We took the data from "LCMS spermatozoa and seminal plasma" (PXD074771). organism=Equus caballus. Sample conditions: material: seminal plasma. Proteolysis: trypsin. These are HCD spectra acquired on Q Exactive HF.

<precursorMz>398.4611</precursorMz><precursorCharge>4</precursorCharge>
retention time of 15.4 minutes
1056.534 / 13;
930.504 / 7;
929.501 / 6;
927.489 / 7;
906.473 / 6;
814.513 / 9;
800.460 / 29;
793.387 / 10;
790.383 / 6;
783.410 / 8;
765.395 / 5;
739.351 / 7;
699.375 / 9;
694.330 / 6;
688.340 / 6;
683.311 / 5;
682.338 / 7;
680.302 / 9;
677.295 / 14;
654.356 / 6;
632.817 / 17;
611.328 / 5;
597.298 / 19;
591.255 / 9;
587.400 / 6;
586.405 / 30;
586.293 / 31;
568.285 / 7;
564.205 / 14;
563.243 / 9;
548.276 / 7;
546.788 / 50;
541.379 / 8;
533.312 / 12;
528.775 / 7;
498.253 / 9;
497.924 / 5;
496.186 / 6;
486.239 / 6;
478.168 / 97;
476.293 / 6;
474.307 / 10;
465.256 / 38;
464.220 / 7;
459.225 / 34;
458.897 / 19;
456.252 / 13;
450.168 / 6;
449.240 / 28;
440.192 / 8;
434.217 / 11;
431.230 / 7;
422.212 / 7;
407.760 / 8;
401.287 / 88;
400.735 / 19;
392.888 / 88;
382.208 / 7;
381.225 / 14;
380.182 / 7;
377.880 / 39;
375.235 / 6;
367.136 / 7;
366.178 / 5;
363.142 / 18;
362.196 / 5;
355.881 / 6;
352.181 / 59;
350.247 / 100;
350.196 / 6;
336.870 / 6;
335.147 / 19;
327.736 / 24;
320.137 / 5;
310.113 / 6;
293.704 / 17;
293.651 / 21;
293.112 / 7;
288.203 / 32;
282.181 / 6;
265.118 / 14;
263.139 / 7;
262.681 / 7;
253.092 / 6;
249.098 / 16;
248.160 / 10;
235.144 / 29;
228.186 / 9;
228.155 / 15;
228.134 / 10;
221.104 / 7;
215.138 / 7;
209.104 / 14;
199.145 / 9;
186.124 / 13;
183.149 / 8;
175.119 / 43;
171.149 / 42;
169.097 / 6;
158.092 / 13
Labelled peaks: a2 = 171.149 | b2 = 199.145 | y6(2+) = 293.651 | y7(2+) = 350.196 | y12(3+) = 422.212 | y5-H2O = 431.230 | y5 = 449.240 | y14(3+) = 497.924 | y10(2+) = 528.775 | y6-H2O = 568.285 | y6 = 586.293 | y11(2+) = 597.298 | y12(2+) = 632.817 | y13-NH3(2+) = 688.340 | y7 = 699.375 | y9 = 927.489 | y10 = 1056.534
Best hit: VVQAHEDIIHSSGAK (confidence 99%)
Modifications: none
Calculated monoisotopic mass: 1589.8162 Da
Matched intensity: 15%
Cleavages seen: 9 of 14
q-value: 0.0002
From protein: Quinone oxidoreductase (CRYZ, F6WB51)
Residues: 308-322
Species: Equus caballus